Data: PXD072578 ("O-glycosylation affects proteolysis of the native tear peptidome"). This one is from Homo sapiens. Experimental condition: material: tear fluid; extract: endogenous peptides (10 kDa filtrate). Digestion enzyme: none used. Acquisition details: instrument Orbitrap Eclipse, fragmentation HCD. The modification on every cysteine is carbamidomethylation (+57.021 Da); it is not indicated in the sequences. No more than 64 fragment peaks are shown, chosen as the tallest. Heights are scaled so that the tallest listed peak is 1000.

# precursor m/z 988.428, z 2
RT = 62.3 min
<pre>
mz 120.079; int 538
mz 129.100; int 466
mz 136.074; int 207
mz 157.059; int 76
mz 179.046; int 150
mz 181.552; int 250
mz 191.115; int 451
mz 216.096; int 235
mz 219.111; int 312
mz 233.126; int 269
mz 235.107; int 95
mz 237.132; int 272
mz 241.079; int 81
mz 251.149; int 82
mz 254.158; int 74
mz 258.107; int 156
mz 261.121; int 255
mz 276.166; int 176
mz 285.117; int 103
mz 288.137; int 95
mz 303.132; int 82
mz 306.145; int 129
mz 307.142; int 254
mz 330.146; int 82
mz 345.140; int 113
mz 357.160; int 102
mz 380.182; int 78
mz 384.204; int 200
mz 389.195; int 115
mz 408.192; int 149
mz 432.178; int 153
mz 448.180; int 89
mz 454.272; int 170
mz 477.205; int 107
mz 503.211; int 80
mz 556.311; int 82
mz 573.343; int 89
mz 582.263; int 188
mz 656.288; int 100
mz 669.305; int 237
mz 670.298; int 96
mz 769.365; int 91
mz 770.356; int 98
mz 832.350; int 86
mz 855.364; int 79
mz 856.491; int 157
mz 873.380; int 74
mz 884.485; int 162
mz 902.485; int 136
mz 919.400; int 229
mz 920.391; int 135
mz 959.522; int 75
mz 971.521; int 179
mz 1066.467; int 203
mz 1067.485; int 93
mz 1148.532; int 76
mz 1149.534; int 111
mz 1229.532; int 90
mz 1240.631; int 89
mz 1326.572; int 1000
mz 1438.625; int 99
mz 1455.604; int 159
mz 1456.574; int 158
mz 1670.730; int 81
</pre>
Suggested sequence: AFSSQEPYFSYSGAFKC, near certain, 99%
Mods: only the fixed ones
Chemical formula: C91H122N20O28S
Monoisotopic mass: 1974.8458 Da
Bond coverage: 12 of 16
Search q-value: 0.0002
Protein match: Lactotransferrin (LTF, P02788)
Organism: Homo sapiens
Neutral mass: 1974.841 Da
Explained peaks:
120.079 imm F
136.074 imm Y
179.046 y1
191.115 a2
216.096 int(SQ)
219.111 b2
233.126 int(PY-CO)
235.107 int(FS)
258.107 int(QE)
261.121 int(PY)
288.137 b3-H2O
306.145 b3
307.142 y2
345.140 int(SQE)
408.192 int(PYF)
582.263 y5
669.305 y6
832.350 y7
919.400 y8
1066.467 y9
1229.532 y10
1326.572 y11
1438.625 y12-NH3
1455.604 y12
1670.730 y14